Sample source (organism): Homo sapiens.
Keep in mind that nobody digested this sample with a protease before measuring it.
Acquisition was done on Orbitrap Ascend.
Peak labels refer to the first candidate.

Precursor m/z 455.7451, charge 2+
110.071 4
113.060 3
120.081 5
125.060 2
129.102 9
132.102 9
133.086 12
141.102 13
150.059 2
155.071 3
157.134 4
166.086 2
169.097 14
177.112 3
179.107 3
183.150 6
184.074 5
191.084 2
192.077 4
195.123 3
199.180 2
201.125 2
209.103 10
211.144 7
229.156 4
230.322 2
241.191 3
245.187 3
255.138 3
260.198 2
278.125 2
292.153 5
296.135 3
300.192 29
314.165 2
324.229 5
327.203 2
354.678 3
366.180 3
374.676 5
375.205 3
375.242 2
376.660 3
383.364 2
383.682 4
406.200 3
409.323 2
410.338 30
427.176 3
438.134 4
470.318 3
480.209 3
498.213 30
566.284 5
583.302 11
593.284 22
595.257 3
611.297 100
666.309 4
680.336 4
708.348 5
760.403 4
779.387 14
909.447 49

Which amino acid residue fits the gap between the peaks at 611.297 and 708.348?
The spacing of 97.051 matches proline (P), whose residue mass is 97.053.

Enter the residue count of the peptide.
It has 9 residues.

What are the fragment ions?
110.07: H immonium
132.10: y1
141.10: int PA-CO
169.10: int PA
183.15: int LP-CO
209.10: b2
211.14: int LP
278.13: b3-H2O
296.14: b3
300.19: y3
354.68: b7^2
427.18: b4
498.21: b5
583.30: a6
593.28: b6-H2O
611.30: b6
708.35: b7
779.39: b8

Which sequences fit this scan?
AHSMALPAL
Posterior probability: 99%

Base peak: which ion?
The peak at m/z 611.297 is the ion b6, which here means the first 6 residues (AHSMAL), charge 1+.

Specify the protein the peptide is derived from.
Cytokine receptor common subunit beta (CSF2RB, P32927), residues 394 to 402.

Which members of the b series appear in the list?
b2, b3, b4, b5, b6, b7 and b8.